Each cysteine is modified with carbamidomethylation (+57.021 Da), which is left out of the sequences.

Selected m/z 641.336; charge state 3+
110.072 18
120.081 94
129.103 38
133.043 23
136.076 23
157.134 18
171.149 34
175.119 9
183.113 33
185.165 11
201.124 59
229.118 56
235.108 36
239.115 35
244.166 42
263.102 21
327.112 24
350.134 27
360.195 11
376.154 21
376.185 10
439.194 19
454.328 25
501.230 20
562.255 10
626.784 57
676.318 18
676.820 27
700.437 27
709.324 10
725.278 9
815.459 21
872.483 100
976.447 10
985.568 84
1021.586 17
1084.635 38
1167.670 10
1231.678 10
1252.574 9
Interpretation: IDFSDIM[+15.9949]VLGDINTKPK, probability 99%
Protein: Solute carrier family 12 member 2 (Slc12a2, P55012); Location: 1074-1090; Neutral mass: 1920.986 Da; Stretches of unproven order: I1-D2, S4-I6, I12-K15, P16-K17
Marked peaks: immonium F 120.081 | y1-H2O 129.103 | a2 201.124 | b2 229.118 | int(FS) 235.108 | y2 244.166 | int(DF) 263.102 | int(DFS) 350.134 | int(IM[+15.9949]V) 360.195 | int(DIM[+15.9949]) 376.154 | b3 376.185 | y6 700.437 | y7 815.459 | y8 872.483 | y9 985.568 | y10 1084.635 | y11-CH4SO 1167.670 | y11 1231.678

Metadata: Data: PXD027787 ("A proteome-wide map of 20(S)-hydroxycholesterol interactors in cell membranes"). Source species: Mus musculus. Sample details: strain: NIH3T3; material: cell lysate; extract: biotinylated 20(S)-hydroxycholesterol probe pulldown. Proteolytic enzyme: trypsin. MS2 fragmentation method: HCD.